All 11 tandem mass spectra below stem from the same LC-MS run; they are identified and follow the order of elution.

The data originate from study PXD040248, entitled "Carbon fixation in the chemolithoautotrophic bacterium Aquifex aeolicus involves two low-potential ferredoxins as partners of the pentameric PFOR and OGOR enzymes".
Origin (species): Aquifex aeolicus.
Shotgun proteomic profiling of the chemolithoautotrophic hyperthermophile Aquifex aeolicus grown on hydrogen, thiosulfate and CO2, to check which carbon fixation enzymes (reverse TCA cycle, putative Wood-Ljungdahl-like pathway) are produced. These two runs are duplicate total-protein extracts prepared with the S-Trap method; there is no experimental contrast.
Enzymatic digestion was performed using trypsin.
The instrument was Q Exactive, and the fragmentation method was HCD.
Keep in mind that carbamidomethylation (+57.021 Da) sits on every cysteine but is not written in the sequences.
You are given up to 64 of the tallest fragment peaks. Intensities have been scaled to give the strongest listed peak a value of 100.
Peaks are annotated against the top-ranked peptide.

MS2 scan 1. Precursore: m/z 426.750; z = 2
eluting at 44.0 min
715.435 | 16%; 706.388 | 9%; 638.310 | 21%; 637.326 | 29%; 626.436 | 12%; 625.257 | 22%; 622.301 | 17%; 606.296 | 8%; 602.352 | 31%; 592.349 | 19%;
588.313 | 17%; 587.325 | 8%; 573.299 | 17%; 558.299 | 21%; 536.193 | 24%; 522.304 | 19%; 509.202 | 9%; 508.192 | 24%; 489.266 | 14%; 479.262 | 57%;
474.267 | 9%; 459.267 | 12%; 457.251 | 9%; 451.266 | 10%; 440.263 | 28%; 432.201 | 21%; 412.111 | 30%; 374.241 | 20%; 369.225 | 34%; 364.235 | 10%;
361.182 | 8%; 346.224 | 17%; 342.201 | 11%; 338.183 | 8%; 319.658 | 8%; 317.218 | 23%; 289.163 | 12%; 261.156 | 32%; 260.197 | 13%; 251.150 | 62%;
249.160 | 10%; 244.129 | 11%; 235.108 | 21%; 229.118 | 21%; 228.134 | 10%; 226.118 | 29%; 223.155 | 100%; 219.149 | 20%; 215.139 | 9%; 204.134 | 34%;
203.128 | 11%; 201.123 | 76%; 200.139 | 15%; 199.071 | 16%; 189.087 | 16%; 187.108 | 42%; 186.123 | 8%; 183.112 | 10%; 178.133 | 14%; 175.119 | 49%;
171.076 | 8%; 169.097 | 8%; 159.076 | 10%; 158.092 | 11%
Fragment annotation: 223.155 [a2], 244.129 [y2-NH3], 251.150 [b2], 261.156 [y2], 342.201 [int. IID], 346.224 [b3-H2O], 364.235 [b3], 374.241 [y3], 451.266 [a4], 479.262 [b4], 489.266 [y4], 592.349 [b5], 602.352 [y5], 706.388 [b6], 715.435 [y6]
Peptide candidates:
1. HIIDLNK 0.99
Calculated monoisotopic mass: 851.4865 Da; Explained intensity: 31%; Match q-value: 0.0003

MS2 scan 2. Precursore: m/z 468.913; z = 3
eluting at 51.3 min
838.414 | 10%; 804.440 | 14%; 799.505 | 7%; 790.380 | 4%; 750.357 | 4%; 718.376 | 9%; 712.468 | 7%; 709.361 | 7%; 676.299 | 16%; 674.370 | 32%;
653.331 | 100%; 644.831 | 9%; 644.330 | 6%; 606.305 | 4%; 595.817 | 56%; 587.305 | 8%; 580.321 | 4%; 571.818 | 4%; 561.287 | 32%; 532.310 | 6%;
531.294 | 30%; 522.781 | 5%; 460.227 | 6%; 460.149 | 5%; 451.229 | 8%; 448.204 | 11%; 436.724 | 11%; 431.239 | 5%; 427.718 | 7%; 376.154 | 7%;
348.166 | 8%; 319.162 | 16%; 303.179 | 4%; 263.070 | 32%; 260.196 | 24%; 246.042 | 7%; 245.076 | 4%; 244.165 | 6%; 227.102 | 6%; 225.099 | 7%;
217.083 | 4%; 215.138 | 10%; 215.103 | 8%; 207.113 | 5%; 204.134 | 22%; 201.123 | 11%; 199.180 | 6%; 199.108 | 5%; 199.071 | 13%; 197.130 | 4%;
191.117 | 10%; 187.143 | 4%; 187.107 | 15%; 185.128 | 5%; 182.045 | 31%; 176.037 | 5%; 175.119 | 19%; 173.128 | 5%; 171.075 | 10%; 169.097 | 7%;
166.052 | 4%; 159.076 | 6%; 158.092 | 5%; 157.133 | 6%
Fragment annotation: 158.092 [y1-NH3], 175.119 [y1], 187.107 [a2], 215.103 [b2], 303.179 [y3], 431.239 [y4], 522.781 [y9-NH3++], 531.294 [y9++], 587.305 [y10-NH3++], 595.817 [y10++], 644.330 [y11-H2O++], 653.331 [y11++], 804.440 [y7]
Peptide candidates:
1. VDETRPYLQGAR 0.99
Calculated monoisotopic mass: 1403.7157 Da; Explained intensity: 36%; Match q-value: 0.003

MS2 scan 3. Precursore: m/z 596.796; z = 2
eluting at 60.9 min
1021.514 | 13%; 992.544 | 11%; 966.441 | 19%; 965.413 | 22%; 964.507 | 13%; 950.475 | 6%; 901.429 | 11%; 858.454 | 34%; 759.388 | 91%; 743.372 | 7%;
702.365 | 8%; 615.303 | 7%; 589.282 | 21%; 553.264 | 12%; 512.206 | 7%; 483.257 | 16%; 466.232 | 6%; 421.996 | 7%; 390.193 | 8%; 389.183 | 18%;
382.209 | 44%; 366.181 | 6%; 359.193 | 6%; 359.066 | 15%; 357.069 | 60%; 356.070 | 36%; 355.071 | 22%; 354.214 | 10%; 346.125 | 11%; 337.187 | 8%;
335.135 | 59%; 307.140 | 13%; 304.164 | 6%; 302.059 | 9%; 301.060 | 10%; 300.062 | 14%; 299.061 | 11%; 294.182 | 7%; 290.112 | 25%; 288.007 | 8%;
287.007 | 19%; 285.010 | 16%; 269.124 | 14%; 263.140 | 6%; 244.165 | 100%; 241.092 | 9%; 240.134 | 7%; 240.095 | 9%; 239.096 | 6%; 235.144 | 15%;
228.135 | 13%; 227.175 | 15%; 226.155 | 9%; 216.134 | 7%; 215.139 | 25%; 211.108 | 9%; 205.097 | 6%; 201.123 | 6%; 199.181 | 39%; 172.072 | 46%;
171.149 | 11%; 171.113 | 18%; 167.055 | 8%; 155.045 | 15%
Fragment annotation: 155.045 [b2-NH3], 172.072 [b2], 226.155 [y2-H2O], 244.165 [y2], 307.140 [a3], 335.135 [b3], 346.125 [int. TED], 359.193 [y3], 589.282 [y5], 702.365 [y6], 759.388 [y7], 858.454 [y8], 1021.514 [y9]
Peptide candidates:
1. GNYVGITEDPK 0.99
Calculated monoisotopic mass: 1191.5772 Da; Explained intensity: 37%; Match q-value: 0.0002

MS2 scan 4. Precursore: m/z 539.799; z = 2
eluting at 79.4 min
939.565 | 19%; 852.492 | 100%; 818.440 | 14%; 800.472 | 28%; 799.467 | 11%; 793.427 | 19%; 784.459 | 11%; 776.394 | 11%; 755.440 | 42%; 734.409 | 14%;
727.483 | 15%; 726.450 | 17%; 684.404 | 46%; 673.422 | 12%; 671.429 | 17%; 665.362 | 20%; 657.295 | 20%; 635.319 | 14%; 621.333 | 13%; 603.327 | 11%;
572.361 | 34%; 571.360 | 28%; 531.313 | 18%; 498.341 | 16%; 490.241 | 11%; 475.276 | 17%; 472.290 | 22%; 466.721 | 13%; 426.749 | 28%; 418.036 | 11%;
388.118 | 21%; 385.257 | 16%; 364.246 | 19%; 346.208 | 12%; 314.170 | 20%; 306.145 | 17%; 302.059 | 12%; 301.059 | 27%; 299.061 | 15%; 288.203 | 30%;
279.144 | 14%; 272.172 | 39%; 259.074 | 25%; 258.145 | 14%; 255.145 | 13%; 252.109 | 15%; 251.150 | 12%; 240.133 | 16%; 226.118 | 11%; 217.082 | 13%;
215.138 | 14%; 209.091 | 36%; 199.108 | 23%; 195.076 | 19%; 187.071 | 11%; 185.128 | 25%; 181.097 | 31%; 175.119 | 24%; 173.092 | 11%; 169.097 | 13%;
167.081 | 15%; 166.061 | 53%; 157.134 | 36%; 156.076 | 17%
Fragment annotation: 175.119 [y1], 199.108 [a2], 209.091 [b2-H2O], 226.118 [int. PAG], 255.145 [y2-NH3], 272.172 [y2], 306.145 [b3-H2O], 385.257 [y3], 426.749 [y8++], 475.276 [y9++], 498.341 [y4], 684.404 [y6], 755.440 [y7], 852.492 [y8]
Peptide candidates:
1. EPPAGELLPR 0.99
Calculated monoisotopic mass: 1077.5819 Da; Explained intensity: 32%; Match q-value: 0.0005

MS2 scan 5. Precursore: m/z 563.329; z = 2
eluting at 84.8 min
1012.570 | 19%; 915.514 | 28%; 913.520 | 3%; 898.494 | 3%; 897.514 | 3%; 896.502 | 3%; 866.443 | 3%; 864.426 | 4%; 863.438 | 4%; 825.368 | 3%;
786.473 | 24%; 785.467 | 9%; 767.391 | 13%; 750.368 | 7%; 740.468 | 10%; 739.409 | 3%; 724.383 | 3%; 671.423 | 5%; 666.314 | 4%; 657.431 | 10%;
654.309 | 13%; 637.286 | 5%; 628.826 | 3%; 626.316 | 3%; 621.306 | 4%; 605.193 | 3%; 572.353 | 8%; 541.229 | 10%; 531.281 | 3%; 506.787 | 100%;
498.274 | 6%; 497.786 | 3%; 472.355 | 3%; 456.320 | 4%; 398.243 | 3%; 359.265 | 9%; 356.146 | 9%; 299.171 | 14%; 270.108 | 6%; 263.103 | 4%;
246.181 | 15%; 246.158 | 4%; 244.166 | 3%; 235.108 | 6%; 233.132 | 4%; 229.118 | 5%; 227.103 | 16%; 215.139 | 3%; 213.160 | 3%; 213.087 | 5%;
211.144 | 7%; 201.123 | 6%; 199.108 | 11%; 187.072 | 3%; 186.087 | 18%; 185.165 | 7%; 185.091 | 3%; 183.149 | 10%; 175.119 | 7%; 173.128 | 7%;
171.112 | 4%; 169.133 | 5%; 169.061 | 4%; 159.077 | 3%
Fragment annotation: 183.149 [a2], 185.165 [int. LV-CO], 186.087 [int. NA], 199.108 [int. PE-CO], 211.144 [b2], 213.160 [int. LV], 227.103 [int. PE], 246.181 [y2], 299.171 [int. NAI], 356.146 [int. PEE], 359.265 [y3], 472.355 [y4], 497.786 [y9-H2O++], 498.274 [y9-NH3++], 506.787 [y9++], 541.229 [int. PEENA], 626.316 [a6], 637.286 [b6-NH3], 654.309 [b6], 657.431 [y6], 750.368 [b7-NH3], 767.391 [b7], 786.473 [y7], 898.494 [y8-NH3], 915.514 [y8], 1012.570 [y9]
Peptide candidates:
1. LPEENAILVK 0.99
Calculated monoisotopic mass: 1124.6441 Da; Explained intensity: 68%; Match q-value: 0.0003

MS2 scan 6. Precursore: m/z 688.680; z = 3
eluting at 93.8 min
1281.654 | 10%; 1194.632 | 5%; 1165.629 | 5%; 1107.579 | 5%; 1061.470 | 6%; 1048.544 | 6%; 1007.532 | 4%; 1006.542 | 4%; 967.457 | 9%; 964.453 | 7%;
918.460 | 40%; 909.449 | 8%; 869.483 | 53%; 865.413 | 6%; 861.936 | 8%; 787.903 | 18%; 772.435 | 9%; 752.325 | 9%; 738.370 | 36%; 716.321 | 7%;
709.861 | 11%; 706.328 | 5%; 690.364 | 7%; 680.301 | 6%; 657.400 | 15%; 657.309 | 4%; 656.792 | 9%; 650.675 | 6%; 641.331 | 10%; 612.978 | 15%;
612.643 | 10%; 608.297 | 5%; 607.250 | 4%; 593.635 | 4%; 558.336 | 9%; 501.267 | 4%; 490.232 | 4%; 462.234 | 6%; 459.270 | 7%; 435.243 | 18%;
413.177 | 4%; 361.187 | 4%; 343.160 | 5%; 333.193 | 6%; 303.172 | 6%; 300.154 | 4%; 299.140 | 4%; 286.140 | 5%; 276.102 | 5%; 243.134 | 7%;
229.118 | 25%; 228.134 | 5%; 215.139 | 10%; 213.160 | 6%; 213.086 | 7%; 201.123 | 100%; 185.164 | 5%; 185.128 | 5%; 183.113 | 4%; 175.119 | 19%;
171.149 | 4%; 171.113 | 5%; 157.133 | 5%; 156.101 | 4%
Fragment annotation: 171.113 [int. IG], 175.119 [y1], 201.123 [a2], 213.086 [int. PD], 228.134 [int. IGG], 229.118 [b2], 286.140 [b3], 343.160 [b4], 361.187 [int. GGFV], 413.177 [int. HSST], 435.243 [y8++], 459.270 [y4], 462.234 [a5], 490.232 [b5], 558.336 [y5], 593.635 [y17+++], 612.643 [y18+++], 612.978 [y18+++ isotope], 641.331 [y12++], 657.400 [y6], 709.861 [y13++], 738.370 [y14++], 772.435 [y7], 787.903 [y15++], 869.483 [y8], 909.449 [y18-H2O++], 918.460 [y18++], 1006.542 [y9], 1107.579 [y10], 1194.632 [y11], 1281.654 [y12]
Peptide candidates:
1. DIGGFVGHSSTHPDVVNAVR 0.99
Calculated monoisotopic mass: 2063.0185 Da; Explained intensity: 71%; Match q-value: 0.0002

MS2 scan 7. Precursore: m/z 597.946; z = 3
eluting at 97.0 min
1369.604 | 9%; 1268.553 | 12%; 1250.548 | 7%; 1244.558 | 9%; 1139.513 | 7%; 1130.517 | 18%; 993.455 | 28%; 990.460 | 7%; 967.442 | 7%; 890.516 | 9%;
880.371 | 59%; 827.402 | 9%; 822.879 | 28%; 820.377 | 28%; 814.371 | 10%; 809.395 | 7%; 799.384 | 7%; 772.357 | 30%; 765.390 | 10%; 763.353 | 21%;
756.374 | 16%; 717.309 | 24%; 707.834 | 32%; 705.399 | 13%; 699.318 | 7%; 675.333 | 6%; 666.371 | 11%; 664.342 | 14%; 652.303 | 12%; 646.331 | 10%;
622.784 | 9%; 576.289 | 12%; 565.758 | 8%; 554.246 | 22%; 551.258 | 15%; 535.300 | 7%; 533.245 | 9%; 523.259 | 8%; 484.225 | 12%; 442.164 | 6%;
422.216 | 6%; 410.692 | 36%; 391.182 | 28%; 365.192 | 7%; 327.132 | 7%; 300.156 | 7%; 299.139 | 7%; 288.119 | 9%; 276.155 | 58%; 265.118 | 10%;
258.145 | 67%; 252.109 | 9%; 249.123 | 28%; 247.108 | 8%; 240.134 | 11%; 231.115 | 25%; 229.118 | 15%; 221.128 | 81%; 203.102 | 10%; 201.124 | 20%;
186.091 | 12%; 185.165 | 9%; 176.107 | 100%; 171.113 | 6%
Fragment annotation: 171.113 [int. GL], 221.128 [a2], 231.115 [b2-H2O], 249.123 [b2], 252.109 [int. NH], 258.145 [y2-H2O], 276.155 [y2], 288.119 [int. TEG], 299.139 [int. YY-CO], 300.156 [int. EGL], 327.132 [int. YY], 365.192 [int. LNH], 391.182 [y3], 422.216 [int. GLNH], 442.164 [int. YYD], 554.246 [y4], 565.758 [y8++], 622.784 [y9++], 699.318 [y11-NH3++], 707.834 [y11++], 717.309 [y5], 763.353 [y12-H2O++], 772.357 [y12++], 822.879 [y13++], 880.371 [y6], 993.455 [y7], 1130.517 [y8], 1244.558 [y9]
Peptide candidates:
1. FTEGLNHIYYYDEK 0.99
Calculated monoisotopic mass: 1790.8152 Da; Explained intensity: 56%; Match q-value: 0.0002

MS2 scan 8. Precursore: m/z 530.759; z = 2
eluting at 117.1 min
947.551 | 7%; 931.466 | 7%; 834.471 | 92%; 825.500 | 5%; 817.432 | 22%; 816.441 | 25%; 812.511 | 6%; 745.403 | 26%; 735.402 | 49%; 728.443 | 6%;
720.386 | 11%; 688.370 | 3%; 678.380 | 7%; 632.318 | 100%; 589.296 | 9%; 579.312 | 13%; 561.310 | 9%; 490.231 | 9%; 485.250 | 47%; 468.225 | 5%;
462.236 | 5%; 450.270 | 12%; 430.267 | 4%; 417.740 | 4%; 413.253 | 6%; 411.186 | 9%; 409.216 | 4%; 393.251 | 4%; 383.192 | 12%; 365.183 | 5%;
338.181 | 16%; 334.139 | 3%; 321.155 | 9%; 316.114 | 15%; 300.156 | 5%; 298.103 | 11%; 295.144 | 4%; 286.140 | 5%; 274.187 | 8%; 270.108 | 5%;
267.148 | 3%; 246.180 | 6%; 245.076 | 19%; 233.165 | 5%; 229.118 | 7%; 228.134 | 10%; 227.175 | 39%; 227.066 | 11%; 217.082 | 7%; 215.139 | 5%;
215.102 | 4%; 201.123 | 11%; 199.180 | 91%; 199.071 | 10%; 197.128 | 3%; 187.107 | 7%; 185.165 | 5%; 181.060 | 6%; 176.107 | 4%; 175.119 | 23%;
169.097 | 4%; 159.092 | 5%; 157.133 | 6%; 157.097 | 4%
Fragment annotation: 175.119 [y1], 217.082 [a2], 227.066 [b2-H2O], 245.076 [b2], 298.103 [b3-H2O], 300.156 [int. DAL], 316.114 [b3], 321.155 [y2-NH3], 338.181 [y2], 411.186 [b4-H2O], 468.225 [y3-NH3], 485.250 [y3], 632.318 [y4], 745.403 [y5], 816.441 [y6], 931.466 [y7]
Peptide candidates:
1. EDALFFYR 0.99
Calculated monoisotopic mass: 1059.5025 Da; Explained intensity: 38%; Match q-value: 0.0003

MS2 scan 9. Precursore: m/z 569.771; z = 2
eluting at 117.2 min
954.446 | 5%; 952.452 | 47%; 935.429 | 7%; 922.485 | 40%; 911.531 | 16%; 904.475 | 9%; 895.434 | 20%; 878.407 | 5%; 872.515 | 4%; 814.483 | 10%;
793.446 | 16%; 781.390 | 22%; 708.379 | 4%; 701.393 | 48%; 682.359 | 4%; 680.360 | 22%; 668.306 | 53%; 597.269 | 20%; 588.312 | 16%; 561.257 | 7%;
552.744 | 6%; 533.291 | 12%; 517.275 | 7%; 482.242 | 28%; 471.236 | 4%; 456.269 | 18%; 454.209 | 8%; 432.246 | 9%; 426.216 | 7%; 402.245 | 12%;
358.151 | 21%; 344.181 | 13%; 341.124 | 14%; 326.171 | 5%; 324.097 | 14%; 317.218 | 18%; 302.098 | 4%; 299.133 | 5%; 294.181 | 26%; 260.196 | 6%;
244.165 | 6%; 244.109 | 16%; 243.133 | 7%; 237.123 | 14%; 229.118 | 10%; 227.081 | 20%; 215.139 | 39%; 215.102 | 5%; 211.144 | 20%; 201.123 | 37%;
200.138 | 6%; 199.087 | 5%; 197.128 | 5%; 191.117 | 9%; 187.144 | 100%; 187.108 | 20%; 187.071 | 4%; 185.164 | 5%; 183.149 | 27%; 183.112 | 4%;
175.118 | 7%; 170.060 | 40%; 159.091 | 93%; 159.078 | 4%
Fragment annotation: 159.091 [immonium W], 244.109 [b2], 294.181 [y2], 341.124 [b3-NH3], 358.151 [b3], 454.209 [b4-NH3], 471.236 [b4], 482.242 [y4], 561.257 [precursor-NH3++], 597.269 [y5], 668.306 [y6], 781.390 [y7], 878.407 [y8-NH3], 895.434 [y8], 935.429 [y9-NH3], 952.452 [y9]
Peptide candidates:
1. WGNIADGMFK 0.99
Calculated monoisotopic mass: 1137.5277 Da; Explained intensity: 35%; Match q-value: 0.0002

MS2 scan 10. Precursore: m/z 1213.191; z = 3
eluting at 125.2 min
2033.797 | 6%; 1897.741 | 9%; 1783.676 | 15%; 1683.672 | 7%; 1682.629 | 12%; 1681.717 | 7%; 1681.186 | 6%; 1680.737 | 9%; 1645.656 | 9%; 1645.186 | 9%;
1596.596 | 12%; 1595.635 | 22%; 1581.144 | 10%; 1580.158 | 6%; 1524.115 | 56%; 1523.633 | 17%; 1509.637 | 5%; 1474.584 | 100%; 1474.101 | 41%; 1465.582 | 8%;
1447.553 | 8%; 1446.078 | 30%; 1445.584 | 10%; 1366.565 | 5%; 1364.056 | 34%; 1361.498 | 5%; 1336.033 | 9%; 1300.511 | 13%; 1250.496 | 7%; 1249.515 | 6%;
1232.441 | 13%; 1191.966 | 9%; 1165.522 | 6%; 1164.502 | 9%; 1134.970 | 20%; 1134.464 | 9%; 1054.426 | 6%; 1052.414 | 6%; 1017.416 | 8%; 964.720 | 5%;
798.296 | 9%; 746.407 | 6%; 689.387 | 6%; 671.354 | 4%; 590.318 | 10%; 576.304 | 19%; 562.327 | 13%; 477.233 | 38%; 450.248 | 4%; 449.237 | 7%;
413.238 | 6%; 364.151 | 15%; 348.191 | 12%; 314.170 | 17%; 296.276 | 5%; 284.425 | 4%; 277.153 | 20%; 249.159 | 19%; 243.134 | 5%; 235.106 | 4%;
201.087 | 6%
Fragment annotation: 201.087 [int. AE], 235.106 [int. YA], 243.134 [int. EL], 249.159 [a2], 277.153 [b2], 314.170 [int. AEL], 348.191 [b3], 364.151 [int. YAE], 413.238 [int. AELV], 449.237 [a4], 477.233 [b4], 562.327 [a5], 590.318 [b5], 689.387 [b6], 746.407 [b7], 798.296 [y13++], 1017.416 [y17++], 1054.426 [y9-H2O], 1134.464 [y19++], 1134.970 [y19++ isotope], 1191.966 [y20++], 1232.441 [y10], 1249.515 [y21++], 1361.498 [y11], 1364.056 [y24++], 1445.584 [y25++], 1446.078 [y25++ isotope], 1465.582 [y26-NH3++], 1474.101 [y26++], 1523.633 [y27++], 1580.158 [y28++], 1595.635 [y13], 1682.629 [y14], 1783.676 [y15], 2033.797 [y17]
Peptide candidates:
1. IYAELVGYGATDDAYHITSPHECGEGAYECMR as its M+2 isotope 0.99
Calculated monoisotopic mass: 3634.5439 Da; Explained intensity: 58%; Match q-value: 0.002

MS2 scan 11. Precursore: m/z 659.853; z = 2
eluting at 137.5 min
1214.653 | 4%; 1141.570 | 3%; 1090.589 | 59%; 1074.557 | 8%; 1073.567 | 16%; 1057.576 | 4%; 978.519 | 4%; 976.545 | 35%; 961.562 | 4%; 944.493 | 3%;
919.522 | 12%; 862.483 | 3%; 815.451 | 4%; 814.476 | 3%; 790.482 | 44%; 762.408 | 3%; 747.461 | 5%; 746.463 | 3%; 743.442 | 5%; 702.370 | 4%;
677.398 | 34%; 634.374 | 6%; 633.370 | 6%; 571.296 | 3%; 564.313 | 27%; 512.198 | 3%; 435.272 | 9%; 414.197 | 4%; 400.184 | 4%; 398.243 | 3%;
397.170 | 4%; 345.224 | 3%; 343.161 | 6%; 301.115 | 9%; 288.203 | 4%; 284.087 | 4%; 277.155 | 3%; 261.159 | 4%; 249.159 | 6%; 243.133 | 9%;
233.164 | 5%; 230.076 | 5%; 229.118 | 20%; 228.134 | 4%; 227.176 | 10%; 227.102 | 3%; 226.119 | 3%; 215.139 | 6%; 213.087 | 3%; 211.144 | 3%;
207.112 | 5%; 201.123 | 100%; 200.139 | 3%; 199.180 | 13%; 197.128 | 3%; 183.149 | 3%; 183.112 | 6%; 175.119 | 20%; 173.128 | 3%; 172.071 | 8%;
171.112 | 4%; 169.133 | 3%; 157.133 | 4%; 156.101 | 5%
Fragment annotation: 172.071 [int. NG], 175.119 [y1], 199.180 [int. LI-CO], 200.139 [int. IN-CO], 201.123 [a2], 215.139 [int. EL-CO], 227.176 [int. LI], 228.134 [int. IN], 229.118 [b2], 233.164 [int. FI-CO], 243.133 [int. EL], 261.159 [int. FI], 288.203 [y2], 301.115 [int. NGE], 343.161 [b3], 400.184 [b4], 414.197 [int. INGE], 435.272 [y3], 512.198 [b5-NH3], 564.313 [y4], 677.398 [y5], 790.482 [y6], 919.522 [y7], 976.545 [y8], 1073.567 [y9-NH3], 1090.589 [y9]
Peptide candidates:
1. DINGELIEFIR 0.99
Calculated monoisotopic mass: 1317.6929 Da; Explained intensity: 75%; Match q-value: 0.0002